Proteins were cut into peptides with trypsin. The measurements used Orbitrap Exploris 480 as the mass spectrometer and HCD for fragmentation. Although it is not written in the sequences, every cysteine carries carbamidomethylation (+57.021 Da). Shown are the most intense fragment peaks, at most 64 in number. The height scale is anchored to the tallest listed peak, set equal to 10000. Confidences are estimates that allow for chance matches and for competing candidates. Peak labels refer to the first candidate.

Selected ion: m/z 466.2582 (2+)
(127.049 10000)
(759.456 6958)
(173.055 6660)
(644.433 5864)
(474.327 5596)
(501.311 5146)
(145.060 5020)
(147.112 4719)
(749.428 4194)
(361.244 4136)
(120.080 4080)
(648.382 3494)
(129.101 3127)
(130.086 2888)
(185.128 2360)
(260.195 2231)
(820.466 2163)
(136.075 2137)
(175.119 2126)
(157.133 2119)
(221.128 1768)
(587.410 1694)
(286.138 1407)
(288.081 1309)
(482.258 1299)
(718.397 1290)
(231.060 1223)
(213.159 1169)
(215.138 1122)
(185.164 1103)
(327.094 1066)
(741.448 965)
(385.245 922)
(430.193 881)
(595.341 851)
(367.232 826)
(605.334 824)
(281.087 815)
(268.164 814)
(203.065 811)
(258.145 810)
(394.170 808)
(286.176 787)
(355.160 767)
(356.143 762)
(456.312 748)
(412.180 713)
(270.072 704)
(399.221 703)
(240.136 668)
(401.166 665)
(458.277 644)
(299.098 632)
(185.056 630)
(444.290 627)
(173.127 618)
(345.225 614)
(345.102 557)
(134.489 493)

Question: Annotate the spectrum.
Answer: 147.11 (y1 +K), 260.20 (y2 +I), 361.24 (y3 +T), 474.33 (y4 +L), 587.41 (y5 +L), 644.43 (y6 +G), 759.46 (y7 +D), 173.06 (b2 +GD), 288.08 (b3 +D), 345.10 (b4 +G), 129.10 (y1-H2O), 130.09 (y1-NH3), 456.31 (y4-H2O), 741.45 (y7-H2O), 270.07 (b3-H2O), 327.09 (b4-H2O), 145.06 (a2), 203.07 (internal DD-CO), 215.14 (internal LT), 231.06 (internal DD), 286.14 (internal DGL), 385.25 (internal GLLT), 399.22 (internal DGLL), 401.17 (internal DDGL)

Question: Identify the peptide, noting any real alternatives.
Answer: GDDGLLTIK
Match probability: 0.99

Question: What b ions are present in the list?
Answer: b2, b3 and b4.

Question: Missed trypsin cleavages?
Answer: Zero.